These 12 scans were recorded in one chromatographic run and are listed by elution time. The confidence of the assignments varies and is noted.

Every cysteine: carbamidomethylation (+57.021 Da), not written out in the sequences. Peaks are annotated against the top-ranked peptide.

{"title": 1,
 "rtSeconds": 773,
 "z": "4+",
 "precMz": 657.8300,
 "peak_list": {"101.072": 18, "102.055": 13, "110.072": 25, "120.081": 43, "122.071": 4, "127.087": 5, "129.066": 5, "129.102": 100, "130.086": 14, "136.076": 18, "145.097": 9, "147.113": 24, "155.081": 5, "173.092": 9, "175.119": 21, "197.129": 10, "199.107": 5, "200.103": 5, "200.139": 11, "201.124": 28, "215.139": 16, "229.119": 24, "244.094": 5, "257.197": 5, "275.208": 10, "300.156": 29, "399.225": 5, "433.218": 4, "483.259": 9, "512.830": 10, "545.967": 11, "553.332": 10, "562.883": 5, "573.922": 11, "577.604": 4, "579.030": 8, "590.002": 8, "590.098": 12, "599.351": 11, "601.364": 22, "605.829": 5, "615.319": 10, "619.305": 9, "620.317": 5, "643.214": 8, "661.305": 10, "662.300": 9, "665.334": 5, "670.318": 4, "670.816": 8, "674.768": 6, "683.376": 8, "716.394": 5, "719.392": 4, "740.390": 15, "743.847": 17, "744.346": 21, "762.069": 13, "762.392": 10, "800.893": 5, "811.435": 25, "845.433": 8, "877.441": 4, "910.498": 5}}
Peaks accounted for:
129.102: b2++
120.081: immonium F
201.124: y6+++
110.072: immonium H
147.113: y1
601.364: y6
744.346: y13++ isotope
101.072: immonium Q
743.847: y13++
130.086: y1-NH3
102.055: immonium E
599.351: b5
200.139: int(AK)
275.208: y2
661.305: y12-H2O++
483.259: b4-NH3
145.097: int(TA-CO)
173.092: int(TA)
683.376: b6-NH3
845.433: y8
670.816: y12++ isotope
155.081: int(GP)
257.197: b2
200.103: int(AQ)
716.394: y7
199.107: int(PT)
244.094: int(DQ)
127.087: int(GP-CO)
670.318: y12++
Likeliest peptide: KKDQVTAQEIFQDNHEDGPTAKK selected as M+1 - 0.35 / KKDQVTAQEIFQDN[+0.9840]HEDGPTAKK - 0.20 / KKDQVTAQEIFQ[+0.9840]DNHEDGPTAKK - 0.15 / KKDQVTAQ[+0.9840]EIFQDNHEDGPTAKK - 0.15 / something unlisted - 0.15
Protein's organism: Homo sapiens | Neutral mass: 2627.291 Da (M+1 peak)

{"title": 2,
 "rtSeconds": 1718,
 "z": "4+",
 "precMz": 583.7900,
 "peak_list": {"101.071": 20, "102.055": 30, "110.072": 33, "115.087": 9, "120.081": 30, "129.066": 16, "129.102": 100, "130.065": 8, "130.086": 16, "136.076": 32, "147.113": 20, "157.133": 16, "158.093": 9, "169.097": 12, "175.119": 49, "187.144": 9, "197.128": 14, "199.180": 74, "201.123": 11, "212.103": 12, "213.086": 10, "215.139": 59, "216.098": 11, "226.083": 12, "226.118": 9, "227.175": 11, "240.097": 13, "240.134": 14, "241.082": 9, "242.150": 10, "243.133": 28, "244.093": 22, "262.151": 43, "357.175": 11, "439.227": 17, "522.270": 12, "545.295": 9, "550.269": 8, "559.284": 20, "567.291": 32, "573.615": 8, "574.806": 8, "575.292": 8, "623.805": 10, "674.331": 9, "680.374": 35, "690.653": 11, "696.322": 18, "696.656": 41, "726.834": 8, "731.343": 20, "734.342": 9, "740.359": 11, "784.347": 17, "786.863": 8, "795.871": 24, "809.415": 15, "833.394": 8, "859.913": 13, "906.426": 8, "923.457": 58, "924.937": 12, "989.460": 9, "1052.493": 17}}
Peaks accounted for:
199.180: a2
175.119: y1
262.151: y2
102.055: immonium E
795.871: y13++
731.343: y12++
101.071: immonium Q
559.284: y9++
859.913: y14++
227.175: b2
623.805: y10++
158.093: y1-NH3
674.331: y11++
833.394: y7
786.863: y13-H2O++
573.615: y14+++
Likeliest peptide: LIQEEKENTEQRAEEIESR selected as M+1 - 0.85 / LIQ[+0.9840]EEKENTEQRAEEIESR - 0.05
Chemical formula: C95H159N29O39 | Share of listed intensity explained: 28% | Cleavages seen: 10 of 18 | Protein's organism: Homo sapiens | Neutral mass: 2331.131 Da (M+1 peak)

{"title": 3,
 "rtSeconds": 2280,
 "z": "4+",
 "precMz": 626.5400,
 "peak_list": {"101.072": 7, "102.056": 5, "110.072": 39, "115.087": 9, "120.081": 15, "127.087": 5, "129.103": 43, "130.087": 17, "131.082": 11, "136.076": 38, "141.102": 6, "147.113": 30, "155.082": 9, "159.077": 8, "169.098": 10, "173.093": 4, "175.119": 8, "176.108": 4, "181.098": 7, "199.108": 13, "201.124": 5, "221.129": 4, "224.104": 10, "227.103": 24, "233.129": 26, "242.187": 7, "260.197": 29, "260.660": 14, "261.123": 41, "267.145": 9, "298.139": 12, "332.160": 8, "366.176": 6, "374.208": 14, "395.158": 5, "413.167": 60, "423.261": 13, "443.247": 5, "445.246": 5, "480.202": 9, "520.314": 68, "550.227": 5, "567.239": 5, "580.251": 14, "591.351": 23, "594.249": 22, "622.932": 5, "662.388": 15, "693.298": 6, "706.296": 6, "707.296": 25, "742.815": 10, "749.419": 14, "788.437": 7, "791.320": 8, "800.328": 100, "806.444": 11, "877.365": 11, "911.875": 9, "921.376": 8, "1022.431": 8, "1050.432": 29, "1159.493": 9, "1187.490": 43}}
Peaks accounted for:
800.328: b13++
520.314: y4
413.167: int(PEAD)
1187.490: b9
129.103: y1-H2O
261.123: int(PY)
110.072: immonium H
136.076: immonium Y
147.113: y1
260.197: y2
1050.432: b8
233.129: int(PY-CO)
707.296: b11++
227.103: int(PE)
591.351: y5
594.249: b9++
130.087: y1-NH3
662.388: y6
260.660: y4++
374.208: int(PYL)
749.419: y7
423.261: y3
199.108: int(PE-CO)
298.139: int(PEA)
877.365: b15++
131.082: int(SA-CO)
806.444: y8
742.815: b12++
169.098: int(AP)
1159.493: a9
155.082: int(PG)
911.875: b16-H2O++
480.202: b3
159.077: int(SA)
791.320: b13-H2O++
1022.431: a8
332.160: int(APY)
242.187: y2-H2O
788.437: y8-H2O
101.072: immonium Q
141.102: int(AP-CO)
706.296: b5
443.247: y9-H2O++
445.246: int(APYL)
127.087: int(PG-CO)
102.056: immonium E
567.239: int(PEADPG)
Likeliest peptide: YCRPESQEHPEADPGSAAPYLK selected as M+1 - 0.90
Chemical formula: C108H160N30O37S | Share of listed intensity explained: 88% | Cleavages seen: 15 of 21 | Protein's organism: Homo sapiens | Neutral mass: 2502.131 Da (M+1 peak)

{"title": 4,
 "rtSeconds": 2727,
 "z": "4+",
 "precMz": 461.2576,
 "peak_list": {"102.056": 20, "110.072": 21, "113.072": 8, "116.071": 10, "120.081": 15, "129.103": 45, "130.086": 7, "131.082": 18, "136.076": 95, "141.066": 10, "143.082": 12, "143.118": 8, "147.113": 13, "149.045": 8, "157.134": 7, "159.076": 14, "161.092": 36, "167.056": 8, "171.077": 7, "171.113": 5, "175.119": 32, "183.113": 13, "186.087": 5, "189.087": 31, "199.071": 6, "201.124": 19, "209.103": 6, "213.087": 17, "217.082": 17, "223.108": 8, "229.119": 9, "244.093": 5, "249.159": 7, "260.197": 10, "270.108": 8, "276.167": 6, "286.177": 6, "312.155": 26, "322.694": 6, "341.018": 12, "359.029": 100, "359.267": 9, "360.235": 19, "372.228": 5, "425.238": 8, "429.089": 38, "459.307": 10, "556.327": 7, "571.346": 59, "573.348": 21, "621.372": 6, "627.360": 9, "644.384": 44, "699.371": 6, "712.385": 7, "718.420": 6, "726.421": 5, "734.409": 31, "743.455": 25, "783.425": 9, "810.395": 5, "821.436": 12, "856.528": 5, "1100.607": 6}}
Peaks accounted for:
644.384: y6
175.119: y1
743.455: y7
573.348: y5
102.056: immonium E
360.235: y3
131.082: a2
159.076: b2
459.307: y4
141.066: b2-H2O
627.360: y6-NH3
270.108: b3-H2O
556.327: y5-NH3
322.694: y6++
856.528: y8
726.421: y7-NH3
372.228: y7++
Likeliest peptide: ASEVEVKNEIVANVGKR - 0.99
Chemical formula: C78H136N24O27 | Share of listed intensity explained: 24% | Cleavages seen: 8 of 16 | Protein's organism: Homo sapiens | Neutral mass: 1841.001 Da

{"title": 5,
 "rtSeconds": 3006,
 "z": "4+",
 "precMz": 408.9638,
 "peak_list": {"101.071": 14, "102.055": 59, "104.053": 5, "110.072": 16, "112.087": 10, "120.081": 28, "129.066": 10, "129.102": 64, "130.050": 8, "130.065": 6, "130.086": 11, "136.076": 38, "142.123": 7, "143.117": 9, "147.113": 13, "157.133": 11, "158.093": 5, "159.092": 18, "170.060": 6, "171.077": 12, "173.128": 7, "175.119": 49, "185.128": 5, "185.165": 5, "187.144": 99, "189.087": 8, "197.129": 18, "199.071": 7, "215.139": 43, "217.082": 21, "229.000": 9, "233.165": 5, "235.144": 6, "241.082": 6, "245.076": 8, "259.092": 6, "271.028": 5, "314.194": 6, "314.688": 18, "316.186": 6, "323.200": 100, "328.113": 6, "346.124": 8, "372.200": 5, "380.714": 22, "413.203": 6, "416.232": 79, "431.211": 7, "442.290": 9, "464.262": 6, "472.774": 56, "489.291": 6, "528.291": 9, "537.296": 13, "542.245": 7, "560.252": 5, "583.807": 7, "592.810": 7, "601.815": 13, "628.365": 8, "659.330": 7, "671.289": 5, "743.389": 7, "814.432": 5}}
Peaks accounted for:
323.200: y4++
187.144: a2
416.232: y6++
102.055: immonium E
472.774: y7++
175.119: y1
215.139: b2
380.714: y5++
217.082: int(TD)
314.688: y4-NH3++
197.129: b2-H2O
159.092: immonium W
537.296: y8++
601.815: y9++
157.133: int(LA-CO)
112.087: immonium R-NH3
442.290: y3-NH3
528.291: y8-H2O++
628.365: y4-NH3
346.124: int(TDE)
189.087: int(TD-CO)
245.076: int(DE)
431.211: b4
659.330: y10++
592.810: y9-H2O++
542.245: b5-H2O
743.389: y5-NH3
199.071: int(TD-H2O)
464.262: y7-NH3++
314.194: y2-NH3
413.203: b4-H2O
328.113: int(TDE-H2O)
259.092: int(EE)
241.082: int(EE-H2O)
316.186: b3
185.128: int(LA)
372.200: y5-NH3++
814.432: y6-NH3
671.289: b6-H2O
158.093: y1-NH3
560.252: b5
Likeliest peptide: TLTDEELADWKRR - 0.99
Chemical formula: C70H113N21O24 | Share of listed intensity explained: 73% | Cleavages seen: 9 of 12 | Protein's organism: Homo sapiens | Neutral mass: 1631.826 Da

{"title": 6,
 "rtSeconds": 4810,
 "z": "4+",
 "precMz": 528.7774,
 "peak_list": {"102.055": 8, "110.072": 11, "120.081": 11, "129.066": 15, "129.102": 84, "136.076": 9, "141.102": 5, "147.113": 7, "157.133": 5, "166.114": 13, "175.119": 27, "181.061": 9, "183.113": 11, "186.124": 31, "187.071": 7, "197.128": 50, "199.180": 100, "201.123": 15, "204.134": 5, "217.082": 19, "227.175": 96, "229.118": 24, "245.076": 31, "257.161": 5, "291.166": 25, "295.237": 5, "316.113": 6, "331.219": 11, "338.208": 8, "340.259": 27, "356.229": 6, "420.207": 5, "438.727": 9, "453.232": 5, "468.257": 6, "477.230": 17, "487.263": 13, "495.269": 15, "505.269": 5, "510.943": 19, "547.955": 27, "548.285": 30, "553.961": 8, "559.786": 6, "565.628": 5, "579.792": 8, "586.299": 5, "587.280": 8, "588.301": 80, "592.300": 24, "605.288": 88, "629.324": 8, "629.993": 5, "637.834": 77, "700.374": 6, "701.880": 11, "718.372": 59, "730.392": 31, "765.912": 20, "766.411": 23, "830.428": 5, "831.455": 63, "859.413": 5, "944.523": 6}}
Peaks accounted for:
588.301: y10++
637.834: y11++
197.128: a2
730.392: y13++
175.119: y1
592.300: y16+++
766.411: y14++ isotope
765.912: y14++
510.943: y14+++
495.269: y8++
166.114: y2++
487.263: y13+++
331.219: y2
701.880: y12++
438.727: y7++
102.055: immonium E
629.324: y11-NH3++
338.208: b3
579.792: y10-NH3++
553.961: y15+++
356.229: int(AGKV)
316.113: int(DEA)
468.257: y12+++
559.786: y9++
629.993: y17+++
257.161: int(AGK)
453.232: b4
859.413: y7-NH3
830.428: y15++
Likeliest peptide: [-17.0265]-QILDEAGKVGELCAGKERR - 0.99
Chemical formula: C88H150N28O30S | Share of listed intensity explained: 37% | Cleavages seen: 13 of 18 | Protein's organism: Homo sapiens | Neutral mass: 2111.080 Da

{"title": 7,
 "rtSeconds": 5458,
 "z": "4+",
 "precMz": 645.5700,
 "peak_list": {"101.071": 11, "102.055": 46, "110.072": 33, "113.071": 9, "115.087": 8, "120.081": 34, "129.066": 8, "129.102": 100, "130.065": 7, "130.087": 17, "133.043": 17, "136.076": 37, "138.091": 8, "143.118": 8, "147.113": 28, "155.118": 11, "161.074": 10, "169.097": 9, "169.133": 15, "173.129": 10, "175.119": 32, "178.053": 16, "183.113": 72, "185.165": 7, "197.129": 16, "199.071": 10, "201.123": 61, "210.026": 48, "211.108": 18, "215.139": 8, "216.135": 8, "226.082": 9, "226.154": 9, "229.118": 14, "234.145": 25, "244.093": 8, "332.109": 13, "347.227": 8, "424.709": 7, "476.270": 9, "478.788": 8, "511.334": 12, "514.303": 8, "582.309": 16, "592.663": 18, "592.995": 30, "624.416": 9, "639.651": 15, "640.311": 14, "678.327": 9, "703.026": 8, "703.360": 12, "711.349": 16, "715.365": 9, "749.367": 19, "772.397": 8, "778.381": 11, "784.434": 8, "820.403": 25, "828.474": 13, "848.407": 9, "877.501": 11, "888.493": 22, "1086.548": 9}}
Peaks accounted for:
129.102: y1-H2O
201.123: a2
102.055: a1
120.081: immonium F
592.995: y16+++ isotope
147.113: y1
234.145: y2
820.403: y8
888.493: y16++
749.367: y7
211.108: b2-H2O
592.663: y16+++
130.087: y1-NH3
229.118: b2
332.109: int(SED)
703.360: y19+++ isotope
678.327: y6
476.270: y4
347.227: y3
703.026: y19+++
216.135: y2-H2O
Likeliest peptide: EVENSEDPKFREAVKAASDELSK selected as M+1 - 0.60 / EVEN[+0.9840]SEDPKFREAVKAASDELSK - 0.25
Protein's organism: Homo sapiens | Neutral mass: 2578.251 Da (M+1 peak)

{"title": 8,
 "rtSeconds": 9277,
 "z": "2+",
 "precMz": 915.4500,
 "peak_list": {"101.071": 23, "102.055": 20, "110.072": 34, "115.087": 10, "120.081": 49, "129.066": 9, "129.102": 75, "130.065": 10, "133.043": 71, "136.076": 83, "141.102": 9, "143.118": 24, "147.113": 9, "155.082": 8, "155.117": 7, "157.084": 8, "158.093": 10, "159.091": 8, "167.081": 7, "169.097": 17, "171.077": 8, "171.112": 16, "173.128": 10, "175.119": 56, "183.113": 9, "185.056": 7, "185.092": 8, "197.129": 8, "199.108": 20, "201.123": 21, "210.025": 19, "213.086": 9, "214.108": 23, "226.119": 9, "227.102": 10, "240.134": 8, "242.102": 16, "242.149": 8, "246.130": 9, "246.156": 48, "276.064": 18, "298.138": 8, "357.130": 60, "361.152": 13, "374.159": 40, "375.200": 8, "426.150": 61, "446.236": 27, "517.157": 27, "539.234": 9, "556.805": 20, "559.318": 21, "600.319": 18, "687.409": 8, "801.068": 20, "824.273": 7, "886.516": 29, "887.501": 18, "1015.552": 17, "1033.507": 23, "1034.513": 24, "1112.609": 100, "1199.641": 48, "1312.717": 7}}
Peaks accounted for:
1112.609: y10
133.043: immonium C(cam)
175.119: y1
1199.641: y11
246.156: y2
886.516: y8
446.236: y4
101.071: immonium Q
559.318: y5
556.805: y10++
102.055: a1
600.319: y11++
1015.552: y9
361.152: int(CLS)
158.093: y1-NH3
375.200: y3
687.409: y6
298.138: int(PEA)
1312.717: y12
Likeliest peptide: EIDCLSPEAQKLAEAR - 0.90
Chemical formula: C76H128N22O28S | Share of listed intensity explained: 38% | Cleavages seen: 11 of 15 | Protein's organism: Homo sapiens | Neutral mass: 1828.885 Da

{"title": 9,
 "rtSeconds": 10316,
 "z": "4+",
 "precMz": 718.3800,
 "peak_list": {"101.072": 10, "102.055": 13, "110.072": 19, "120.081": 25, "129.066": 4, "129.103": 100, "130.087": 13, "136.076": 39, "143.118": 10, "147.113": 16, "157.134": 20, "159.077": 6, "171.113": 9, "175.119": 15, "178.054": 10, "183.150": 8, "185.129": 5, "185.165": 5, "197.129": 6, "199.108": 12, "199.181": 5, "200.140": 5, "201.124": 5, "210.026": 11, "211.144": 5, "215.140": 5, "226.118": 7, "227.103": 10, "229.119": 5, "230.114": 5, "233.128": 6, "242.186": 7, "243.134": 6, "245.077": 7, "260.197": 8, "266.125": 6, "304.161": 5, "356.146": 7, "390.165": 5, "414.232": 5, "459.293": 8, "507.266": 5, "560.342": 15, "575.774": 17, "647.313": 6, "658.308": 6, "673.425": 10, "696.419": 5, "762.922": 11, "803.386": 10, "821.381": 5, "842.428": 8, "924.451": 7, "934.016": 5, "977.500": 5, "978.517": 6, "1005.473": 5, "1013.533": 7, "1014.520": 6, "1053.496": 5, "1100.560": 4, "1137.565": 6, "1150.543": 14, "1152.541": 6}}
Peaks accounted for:
129.103: y1-H2O
136.076: immonium Y
157.134: a2
110.072: immonium H
147.113: y1
560.342: y5
102.055: immonium E
130.087: y1-NH3
762.922: y13++
673.425: y6
101.072: immonium Q
260.197: y2
459.293: y4
842.428: b8
242.186: y2-H2O
185.129: b2
414.232: int(LKN[+0.9840]G)
1100.560: b10-H2O
Likeliest peptide: ALKN[+0.9840]GLDEYLEVHQTELDKLTAQLK - 0.90
Chemical formula: C127H208N32O43 | Share of listed intensity explained: 48% | Cleavages seen: 8 of 24 | Protein's organism: Homo sapiens | Neutral mass: 2869.491 Da

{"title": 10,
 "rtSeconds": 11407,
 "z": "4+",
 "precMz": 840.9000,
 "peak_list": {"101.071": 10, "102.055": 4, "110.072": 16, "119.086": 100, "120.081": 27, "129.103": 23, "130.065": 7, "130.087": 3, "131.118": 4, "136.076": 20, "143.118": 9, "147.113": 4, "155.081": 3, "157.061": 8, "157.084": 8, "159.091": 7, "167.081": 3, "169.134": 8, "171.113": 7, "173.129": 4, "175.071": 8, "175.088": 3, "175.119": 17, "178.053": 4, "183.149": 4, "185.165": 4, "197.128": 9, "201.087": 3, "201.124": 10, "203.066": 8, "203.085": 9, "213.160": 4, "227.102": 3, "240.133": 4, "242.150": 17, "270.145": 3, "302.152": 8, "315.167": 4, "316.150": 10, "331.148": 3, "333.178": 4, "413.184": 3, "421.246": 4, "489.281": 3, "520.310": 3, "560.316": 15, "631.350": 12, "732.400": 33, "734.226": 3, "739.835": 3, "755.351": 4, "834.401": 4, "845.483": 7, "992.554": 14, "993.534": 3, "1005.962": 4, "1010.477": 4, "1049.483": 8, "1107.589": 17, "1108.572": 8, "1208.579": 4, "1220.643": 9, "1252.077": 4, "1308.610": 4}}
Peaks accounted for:
732.400: y7
120.081: immonium F
175.119: y1
1107.589: y10
110.072: immonium H
560.316: y5
992.554: y9
631.350: y6
101.071: immonium Q
316.150: b3
175.071: a2
302.152: int(MAV)
203.066: b2
845.483: y8
315.167: int(SNL)
102.055: immonium E
1308.610: y23++
1252.077: y22++
489.281: y4
Likeliest peptide: SDLQMAVLSFEKDDDHN[+0.9840]GHIDFITAASNLR - 0.90
Chemical formula: C144H222N40O51S | Share of listed intensity explained: 37% | Cleavages seen: 12 of 29 | Protein's organism: Homo sapiens | Neutral mass: 3359.571 Da

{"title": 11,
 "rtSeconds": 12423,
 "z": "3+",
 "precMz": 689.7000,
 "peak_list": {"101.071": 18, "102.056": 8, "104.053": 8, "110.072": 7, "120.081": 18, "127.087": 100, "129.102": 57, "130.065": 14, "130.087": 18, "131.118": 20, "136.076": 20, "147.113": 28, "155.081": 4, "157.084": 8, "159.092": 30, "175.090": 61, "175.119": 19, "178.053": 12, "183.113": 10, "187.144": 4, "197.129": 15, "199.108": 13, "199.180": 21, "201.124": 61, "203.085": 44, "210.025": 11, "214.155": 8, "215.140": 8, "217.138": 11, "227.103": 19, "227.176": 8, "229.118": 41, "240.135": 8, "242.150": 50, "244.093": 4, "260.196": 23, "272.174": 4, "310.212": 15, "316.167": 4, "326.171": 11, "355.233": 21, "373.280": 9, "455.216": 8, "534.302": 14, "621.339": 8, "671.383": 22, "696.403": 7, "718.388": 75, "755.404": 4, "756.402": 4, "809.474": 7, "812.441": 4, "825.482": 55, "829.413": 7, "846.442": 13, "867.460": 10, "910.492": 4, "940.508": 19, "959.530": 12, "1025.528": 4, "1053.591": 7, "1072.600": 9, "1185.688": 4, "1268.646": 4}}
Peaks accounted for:
175.090: a2
129.102: y1-H2O
203.085: b2
159.092: immonium W
147.113: y1
260.196: y2
671.383: b6
355.233: int(LLQ)
136.076: immonium Y
130.087: y1-NH3
101.071: immonium Q
867.460: y14-H2O++
373.280: y3
104.053: immonium M
1268.646: y10
316.167: b3
187.144: y3++
910.492: y7
755.404: y12++
1025.528: y8
Likeliest peptide: AMLQ[+0.9840]LLQDKDTYSWLLK - 0.85 / AMLQLLQ[+0.9840]DKDTYSWLLK - 0.10
Chemical formula: C95H151N21O28S | Share of listed intensity explained: 33% | Cleavages seen: 10 of 16 | Protein's organism: Homo sapiens | Neutral mass: 2066.078 Da

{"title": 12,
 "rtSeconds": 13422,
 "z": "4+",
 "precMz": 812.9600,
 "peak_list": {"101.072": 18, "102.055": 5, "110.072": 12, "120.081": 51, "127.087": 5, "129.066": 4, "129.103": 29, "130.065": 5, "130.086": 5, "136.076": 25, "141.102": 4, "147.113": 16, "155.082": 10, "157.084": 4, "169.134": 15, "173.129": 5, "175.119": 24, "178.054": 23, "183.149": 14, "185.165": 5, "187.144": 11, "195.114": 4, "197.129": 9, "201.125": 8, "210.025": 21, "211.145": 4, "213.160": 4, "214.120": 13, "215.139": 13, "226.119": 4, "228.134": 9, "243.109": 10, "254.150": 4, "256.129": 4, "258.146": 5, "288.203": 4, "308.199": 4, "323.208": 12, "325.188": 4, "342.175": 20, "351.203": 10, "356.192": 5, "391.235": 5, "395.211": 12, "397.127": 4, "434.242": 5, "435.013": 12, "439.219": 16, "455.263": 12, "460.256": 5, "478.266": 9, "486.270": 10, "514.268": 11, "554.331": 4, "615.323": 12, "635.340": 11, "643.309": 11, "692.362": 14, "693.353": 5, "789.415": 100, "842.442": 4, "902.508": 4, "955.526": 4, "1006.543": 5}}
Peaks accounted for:
789.415: y7
120.081: immonium F
129.103: y1-H2O
136.076: immonium Y
342.175: b3
101.072: immonium Q
147.113: y1
439.219: y3
169.134: int(PV-CO)
692.362: y6
183.149: int(PL-CO)
215.139: int(TL)
214.120: b2
395.211: y7++
455.263: b4
615.323: int(PDRVF)
514.268: int(PGPVY)
635.340: y5
643.309: int(PGPVYE)
187.144: int(TL-CO)
243.109: int(NQ)
155.082: int(PG)
486.270: y9-H2O++
351.203: int(PGPV)
228.134: int(VQ)
197.129: int(PV)
201.125: int(SL)
356.192: int(NQL)
127.087: int(PG-CO)
130.086: y1-NH3
185.165: int(LV-CO)
173.129: int(SL-CO)
1006.543: y18++
102.055: immonium E
258.146: y2-H2O
211.145: int(PL)
902.508: y8
195.114: int(PP)
254.150: int(GPV)
213.160: int(LV)
325.188: int(VQP)
554.331: b5
226.119: int(QP)
308.199: int(PPL)
Likeliest peptide: VNQLVQTLIVQPDRVFPPLTSLPGPVYEK selected as M+1 - 0.90
Chemical formula: C151H243N37O42 | Share of listed intensity explained: 77% | Cleavages seen: 11 of 28 | Protein's organism: Homo sapiens | Neutral mass: 3247.811 Da (M+1 peak)

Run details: The sample material stems from Homo sapiens. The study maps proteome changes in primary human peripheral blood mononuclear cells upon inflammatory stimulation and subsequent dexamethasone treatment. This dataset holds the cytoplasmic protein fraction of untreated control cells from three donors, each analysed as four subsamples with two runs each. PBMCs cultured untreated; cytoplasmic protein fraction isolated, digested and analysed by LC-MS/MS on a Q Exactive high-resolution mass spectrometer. Experimental condition: material: peripheral blood mononuclear cells; treatment: untreated control; extract: cytoplasmic proteins; method: LC-MS/MS, Q Exactive. Protease: trypsin. The fragments were produced by HCD.